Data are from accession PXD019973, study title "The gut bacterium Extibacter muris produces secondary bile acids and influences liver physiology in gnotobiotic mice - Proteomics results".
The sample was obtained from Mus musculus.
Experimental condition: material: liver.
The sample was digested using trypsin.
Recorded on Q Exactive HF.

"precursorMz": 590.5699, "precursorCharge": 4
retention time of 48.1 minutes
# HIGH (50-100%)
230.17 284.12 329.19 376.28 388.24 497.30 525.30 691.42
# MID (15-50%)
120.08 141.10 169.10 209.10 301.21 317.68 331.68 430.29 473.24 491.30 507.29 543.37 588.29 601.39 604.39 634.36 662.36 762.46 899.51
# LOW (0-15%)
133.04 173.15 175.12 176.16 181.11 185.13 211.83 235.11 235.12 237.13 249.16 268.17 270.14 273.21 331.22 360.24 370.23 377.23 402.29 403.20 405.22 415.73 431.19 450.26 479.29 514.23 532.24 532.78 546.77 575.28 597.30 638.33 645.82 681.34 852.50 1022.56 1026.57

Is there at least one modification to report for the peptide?
Yes. What should be reported: a TMT 6/10/11-plex tag on the N-terminus and a TMT 6/10/11-plex tag on K18.

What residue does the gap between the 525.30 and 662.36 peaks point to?
The gap comes to 137.06. The residue that fits is histidine (H), residue mass 137.06.

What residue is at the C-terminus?
Lysine, K.

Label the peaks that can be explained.
120.08	imm F
141.10	internal PA-CO
169.10	internal PA
181.11	internal HA-CO
209.10	internal HA
230.17	intact tag
235.12	internal HP
237.13	internal VH
268.17	internal PAV
270.14	internal TPA
273.21	a1
284.12	internal PAD
301.21	b1
331.68	b4++
360.24	a2
370.23	b2-H2O
376.28	y1
388.24	b2
405.22	internal PAVH
415.73	b6++
431.19	internal PADF
450.26	y6++
473.24	b7++
491.30	y2
497.30	a3
507.29	b3-H2O
525.30	b3
532.24	internal PADFT
546.77	b8++
588.29	b9-H2O++
597.30	b9++
604.39	y3
634.36	y10++
645.82	b10++
662.36	b4
681.34	b11++
691.42	y4
762.46	y5
899.51	y6

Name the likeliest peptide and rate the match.
(tmt)-ASHHPADFTPAVHASLDK(tmt)
P(correct): 99%
Also possible: nothing close

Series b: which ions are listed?
b1, b2, b3, b4, b6, b7, b8, b9, b10 and b11.

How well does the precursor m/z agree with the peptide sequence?
Expected m/z 590.5694; deviation +0.8 ppm.

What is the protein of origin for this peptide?
Hemoglobin subunit alpha (Hba, P01942), residues 111 to 128 (other genes whose proteins hold it: 5).